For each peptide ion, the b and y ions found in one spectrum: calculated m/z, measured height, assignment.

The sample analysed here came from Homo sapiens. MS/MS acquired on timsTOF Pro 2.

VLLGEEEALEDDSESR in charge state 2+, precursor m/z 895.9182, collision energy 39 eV
[383.265,765] "b4"
[593.253,702] "y5"
[641.350,687] "b6"
[708.279,812] "y6"
[770.393,453] "b7"
[837.322,999] "y7"
[841.430,609] "b8"
[950.406,437] "y8"
[954.514,983] "b9"
[1021.443,780] "y9"
[1083.557,515] "b10"
[1150.486,375] "y10"
[1279.528,421] "y11"

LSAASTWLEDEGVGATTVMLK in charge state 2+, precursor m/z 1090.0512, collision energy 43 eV
[260.197,687] "y2"
[343.198,520] "b4"
[391.237,958] "y3"
[430.230,527] "b5"
[490.306,333] "y4"
[531.277,833] "b6"
[591.353,333] "y5"
[692.401,194] "y6"
[717.357,486] "b7"
[763.438,520] "y7"
[820.460,999] "y8"
[830.441,645] "b8"
[919.528,347] "y9"
[959.483,354] "b9"
[976.550,312] "y10"
[1074.510,458] "b10"
[1105.592,76] "y11"
[1203.553,444] "b11"
[1220.619,430] "y12"
[1260.574,153] "b12"
[1349.662,631] "y13"
[1359.643,62] "b13"
[1462.746,312] "y14"
[1487.701,62] "b15"
[1648.825,451] "y15"

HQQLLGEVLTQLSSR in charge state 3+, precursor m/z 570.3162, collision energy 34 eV
[262.151,174] "y2"
[266.125,185] "b2"
[339.190,237] "b6 2+"
[349.183,461] "y3"
[394.183,254] "b3"
[462.267,947] "y4"
[507.267,649] "b4"
[560.311,304] "b10 2+"
[590.326,494] "y5"
[620.352,511] "b5"
[658.383,121] "y12 2+"
[677.373,340] "b6"
[680.883,77] "b12 2+"
[691.373,999] "y6"
[724.399,237] "b13 2+"
[786.441,55] "y14 2+"
[804.457,489] "y7"
[806.416,558] "b7"
[903.526,149] "y8"
[905.484,320] "b8"
[1018.568,174] "b9"
[1089.590,174] "y10"

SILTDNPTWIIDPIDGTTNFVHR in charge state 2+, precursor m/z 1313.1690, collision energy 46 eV
[773.405,568] "y6"
[1028.505,840] "b9"
[1254.673,590] "b11"
[1256.638,999] "y11"
[1484.749,931] "y13"

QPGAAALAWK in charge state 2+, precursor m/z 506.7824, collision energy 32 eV
[226.119,999] "b2"
[333.192,760] "y2"
[404.229,435] "y3"
[517.313,427] "y4"
[588.350,418] "y5"
[659.388,700] "y6"
[730.425,367] "y7"
[787.446,700] "y8"

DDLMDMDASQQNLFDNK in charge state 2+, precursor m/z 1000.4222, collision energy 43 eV
[261.156,630] "y2"
[344.145,793] "b3"
[376.183,423] "y3"
[475.186,239] "b4"
[523.251,999] "y4"
[590.213,912] "b5"
[636.335,640] "y5"
[721.253,673] "b6"
[750.378,445] "y6"
[836.280,576] "b7"
[878.437,673] "y7"
[907.317,358] "b8"
[994.349,510] "b9"
[1006.495,608] "y8"
[1093.527,500] "y9"
[1122.408,478] "b10"
[1164.564,402] "y10"
[1279.591,510] "y11"
[1410.632,489] "y12"
[1525.659,576] "y13"

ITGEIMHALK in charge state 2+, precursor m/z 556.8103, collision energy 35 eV
[331.234,530] "y3"
[401.203,483] "b4"
[468.293,449] "y4"
[599.333,375] "y5"
[645.328,315] "b6"
[712.417,174] "y6"
[782.387,188] "b7"
[841.460,141] "y7"
[853.424,490] "b8"
[898.482,999] "y8"
[999.529,228] "y9"

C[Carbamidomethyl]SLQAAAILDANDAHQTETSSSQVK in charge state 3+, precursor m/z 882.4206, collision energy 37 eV
[489.213,484] "b4"
[560.250,452] "b5"
[631.287,305] "b6"
[635.336,778] "y6"
[702.324,610] "b7"
[766.353,778] "y14 2+"
[776.365,820] "b15 2+"
[801.871,683] "y15 2+"
[859.385,831] "y16 2+"
[865.426,841] "y8"
[915.927,747] "y17 2+"
[928.492,599] "b9"
[966.474,410] "y9"
[972.469,789] "y18 2+"
[1007.987,999] "y19 2+"
[1043.506,631] "y20 2+"
[1043.519,810] "b10"
[1049.479,252] "b20 2+"
[1079.025,778] "y21 2+"
[1143.054,579] "y22 2+"
[1199.596,715] "y23 2+"
[1302.628,852] "y12"